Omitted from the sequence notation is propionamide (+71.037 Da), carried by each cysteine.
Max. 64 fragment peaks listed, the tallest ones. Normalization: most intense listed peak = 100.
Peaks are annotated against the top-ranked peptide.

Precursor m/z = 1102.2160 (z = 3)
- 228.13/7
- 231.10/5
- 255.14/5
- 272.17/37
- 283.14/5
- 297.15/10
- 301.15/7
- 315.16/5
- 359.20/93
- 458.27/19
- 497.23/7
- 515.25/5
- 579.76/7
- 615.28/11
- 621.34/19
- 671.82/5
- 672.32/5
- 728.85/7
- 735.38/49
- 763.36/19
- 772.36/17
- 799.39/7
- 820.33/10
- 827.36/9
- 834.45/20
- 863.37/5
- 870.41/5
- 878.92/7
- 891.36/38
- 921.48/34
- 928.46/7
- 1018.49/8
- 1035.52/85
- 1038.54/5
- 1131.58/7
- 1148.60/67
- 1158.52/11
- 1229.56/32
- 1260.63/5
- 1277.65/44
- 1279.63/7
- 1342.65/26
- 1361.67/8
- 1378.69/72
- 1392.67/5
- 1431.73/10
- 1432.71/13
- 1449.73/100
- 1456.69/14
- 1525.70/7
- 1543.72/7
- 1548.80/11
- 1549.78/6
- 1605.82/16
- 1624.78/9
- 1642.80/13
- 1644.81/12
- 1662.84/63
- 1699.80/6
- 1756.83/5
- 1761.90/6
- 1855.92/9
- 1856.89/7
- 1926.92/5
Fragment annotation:
228.13	int. LN
231.10	int. TE
255.14	y2-NH3+
272.17	y2+
283.14	int. NSV-H2O
297.15	int. LNS-H2O
301.15	int. NSV
315.16	int. LNS
359.20	y3+
458.27	y4+
579.76	b11++
615.28	b12++
621.34	y5+
671.82	b13++
672.32	b13++ isotope
728.85	b14++
735.38	y6+
763.36	b15-H2O++
772.36	b15++
820.33	b7+
827.36	b8-CH4SO+
834.45	y7+
863.37	a8+
870.41	b18-NH3++
878.92	b18++
891.36	b8+
921.48	y8+
1018.49	y9-NH3+
1035.52	y9+
1038.54	y20++
1131.58	y10-NH3+
1148.60	y10+
1158.52	b11+
1229.56	b12+
1260.63	y11-NH3+
1277.65	y11+
1342.65	b13+
1361.67	y12-NH3+
1378.69	y12+
1431.73	y13-H2O+
1432.71	y13-NH3+
1449.73	y13+
1456.69	b14+
1525.70	b15-H2O+
1543.72	b15+
1548.80	y14+
1605.82	y15+
1624.78	b16-H2O+
1642.80	b16+
1662.84	y16+
1699.80	b17+
1756.83	b18+
1761.90	y17+
1926.92	b20+
Call: AAEYM[+15.9949]THAPLGALNSVGGVATEINSVNYVSPR, 0.99
PTMs: oxidation on M5; Chemical formula: C143H226N40O48S; Precursor error: +2.1 ppm; Bond coverage: 22 of 31; Neutral mass: 3303.626 Da; Order not fixed by the main ion series: A1-H7, P9-G11, P31-R32

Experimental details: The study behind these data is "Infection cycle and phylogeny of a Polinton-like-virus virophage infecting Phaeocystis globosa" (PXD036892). Sample conditions: method: Q Exactive HF. The proteins underwent trypsin digestion. The fragments were produced by HCD.